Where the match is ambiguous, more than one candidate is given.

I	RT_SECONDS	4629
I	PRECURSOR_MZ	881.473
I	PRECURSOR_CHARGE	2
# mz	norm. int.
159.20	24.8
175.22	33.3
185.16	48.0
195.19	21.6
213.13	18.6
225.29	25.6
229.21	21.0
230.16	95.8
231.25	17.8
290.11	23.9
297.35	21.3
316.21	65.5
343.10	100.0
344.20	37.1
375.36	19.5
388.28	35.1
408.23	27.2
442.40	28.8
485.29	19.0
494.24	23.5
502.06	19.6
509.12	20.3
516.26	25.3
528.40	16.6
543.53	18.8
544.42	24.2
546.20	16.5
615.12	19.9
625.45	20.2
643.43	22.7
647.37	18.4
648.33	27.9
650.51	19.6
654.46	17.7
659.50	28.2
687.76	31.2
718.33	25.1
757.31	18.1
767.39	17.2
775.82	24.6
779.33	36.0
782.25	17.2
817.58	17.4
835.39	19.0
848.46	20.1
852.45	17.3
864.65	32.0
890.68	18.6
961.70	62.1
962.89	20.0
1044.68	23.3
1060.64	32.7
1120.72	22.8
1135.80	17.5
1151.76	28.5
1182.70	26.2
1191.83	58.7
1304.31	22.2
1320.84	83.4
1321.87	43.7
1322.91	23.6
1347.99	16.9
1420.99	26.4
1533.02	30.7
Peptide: TQLVEMVADQTGLTKK
Probability correct: 99%
Modifications: none | Formula: C75H132N20O26S | Calculated mass: 1760.9342 Da | Intensity explained: 37% | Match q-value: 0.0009 | Species: Deinococcus radiodurans | Measured neutral mass: 1760.931 Da
Fragment matches:
b2-NH3: 213.13
b2: 230.16
b3: 343.10
b4: 442.40
y5-H2O: 528.40
a5: 543.53
y6: 647.37
y14++: 767.39
y7: 775.82
y8: 890.68
y9: 961.70
y9 isotope: 962.89
y10: 1060.64
y11: 1191.83
y12: 1320.84
y12 isotope: 1321.87
y14: 1533.02

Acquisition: Cleavage enzyme: trypsin. Fragmentation method: HCD. The fragment scans are low resolution (about ±0.5 m/z).